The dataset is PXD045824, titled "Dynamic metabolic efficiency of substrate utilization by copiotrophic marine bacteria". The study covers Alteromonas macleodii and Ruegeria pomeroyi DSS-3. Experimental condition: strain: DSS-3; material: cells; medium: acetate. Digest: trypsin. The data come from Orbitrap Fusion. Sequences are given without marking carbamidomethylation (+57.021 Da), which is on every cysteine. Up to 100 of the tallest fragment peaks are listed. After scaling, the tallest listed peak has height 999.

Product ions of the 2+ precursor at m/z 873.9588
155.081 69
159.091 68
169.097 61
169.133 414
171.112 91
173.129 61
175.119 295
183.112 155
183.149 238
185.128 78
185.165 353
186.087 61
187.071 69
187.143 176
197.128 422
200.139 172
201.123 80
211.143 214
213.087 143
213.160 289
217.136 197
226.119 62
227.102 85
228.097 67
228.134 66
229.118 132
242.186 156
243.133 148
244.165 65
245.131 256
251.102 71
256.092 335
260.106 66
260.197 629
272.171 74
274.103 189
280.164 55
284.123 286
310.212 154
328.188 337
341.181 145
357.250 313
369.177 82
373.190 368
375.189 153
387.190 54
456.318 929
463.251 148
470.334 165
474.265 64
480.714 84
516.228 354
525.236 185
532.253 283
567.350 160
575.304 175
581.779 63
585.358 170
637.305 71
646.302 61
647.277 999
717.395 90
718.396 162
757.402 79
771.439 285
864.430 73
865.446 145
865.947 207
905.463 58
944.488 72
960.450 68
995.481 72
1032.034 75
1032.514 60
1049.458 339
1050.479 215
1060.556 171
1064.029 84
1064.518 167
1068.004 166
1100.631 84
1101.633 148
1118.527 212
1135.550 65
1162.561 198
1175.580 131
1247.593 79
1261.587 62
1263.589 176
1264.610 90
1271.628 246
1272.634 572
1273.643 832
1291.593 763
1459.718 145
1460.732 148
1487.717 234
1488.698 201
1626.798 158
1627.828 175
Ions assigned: 260.197: y2; 456.318: y4; 585.358: y5; 1100.631: y10; 532.253: b4; 647.277: b5; 1049.458: b9; 525.236: b9^2+; 1162.561: b10; 581.779: b10^2+; 1291.593: b11; 646.302: b11^2+; 1487.717: b13; 242.186: y2-18; 567.350: y5-18; 480.714: b8-18^2+; 516.228: b9-18^2+; 1459.718: a13; 865.446: p-17^2+; 310.212: internal PVL; 865.947: p-17^2+ M+1; 1460.732: a13 M+1
Top candidate: RPYDDPFSAIEPVLK
Estimated confidence: 90%
PTMs: none | Elemental formula: C81H123N19O24 | Calculated mass: 1745.8988 Da | Error: +2.4 ppm | Bond coverage: 6 of 14 | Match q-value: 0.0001 | From protein: Ser/Thr protein phosphatase family protein (SPO2953, Q5LP95) | Taxon: Ruegeria pomeroyi | Observed mass: 1745.903 Da
Apparently also in the isolation window: LVDYPADWGTPGADRM[+15.9949]TGLDLPIK (3+, m/z 873.10): 213.160: b2; 328.188: b3; 357.250: y3; 470.334: y4; 960.450: b8